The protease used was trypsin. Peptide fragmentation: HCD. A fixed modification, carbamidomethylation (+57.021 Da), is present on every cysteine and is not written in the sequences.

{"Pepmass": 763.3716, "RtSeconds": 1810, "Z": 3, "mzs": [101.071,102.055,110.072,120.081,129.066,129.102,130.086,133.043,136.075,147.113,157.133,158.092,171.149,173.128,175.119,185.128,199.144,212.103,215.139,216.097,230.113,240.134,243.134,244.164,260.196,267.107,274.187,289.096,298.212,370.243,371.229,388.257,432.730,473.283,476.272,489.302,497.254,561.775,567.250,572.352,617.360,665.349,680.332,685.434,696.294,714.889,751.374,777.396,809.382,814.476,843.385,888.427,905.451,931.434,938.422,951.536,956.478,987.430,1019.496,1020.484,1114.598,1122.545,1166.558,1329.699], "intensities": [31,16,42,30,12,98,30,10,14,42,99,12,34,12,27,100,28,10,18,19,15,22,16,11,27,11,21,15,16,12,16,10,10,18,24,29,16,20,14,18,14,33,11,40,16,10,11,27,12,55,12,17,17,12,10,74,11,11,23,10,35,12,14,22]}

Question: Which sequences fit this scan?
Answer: IALEKGDHEEFNQCQTQLK, probability 0.99

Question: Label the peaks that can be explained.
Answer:
* 101.07 = immonium Q
* 102.06 = immonium E
* 110.07 = immonium H
* 120.08 = immonium F
* 129.10 = y1-18
* 130.09 = y1-17
* 133.04 = immonium C(cam)
* 147.11 = y1
* 157.13 = a2
* 185.13 = b2
* 212.10 = QT-18 internal
* 215.14 = LE-28 internal
* 230.11 = QT internal
* 243.13 = LE internal
* 260.20 = y2
* 267.11 = HE internal
* 289.10 = QC internal
* 298.21 = b3
* 370.24 = y3-18
* 371.23 = y3-17
* 388.26 = y3
* 432.73 = b8^2
* 489.30 = y4
* 497.25 = b9^2
* 561.78 = b10^2
* 617.36 = y5
* 777.40 = y6
* 888.43 = y7-17
* 905.45 = y7
* 931.43 = y15^2
* 987.43 = y16-17^2
* 1019.50 = y8
* 1122.55 = b10
* 1166.56 = y9

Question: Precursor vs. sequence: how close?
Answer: Expected m/z 763.3707; deviation +1.2 ppm.

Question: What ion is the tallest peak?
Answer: m/z 185.128 is labelled b2, which refers to the first 2 residues (IA), charge 1+.

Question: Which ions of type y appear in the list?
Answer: y1, y2, y3, y4, y5, y6, y7, y8, y9 and y15.

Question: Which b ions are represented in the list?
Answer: b2, b3, b8, b9 and b10.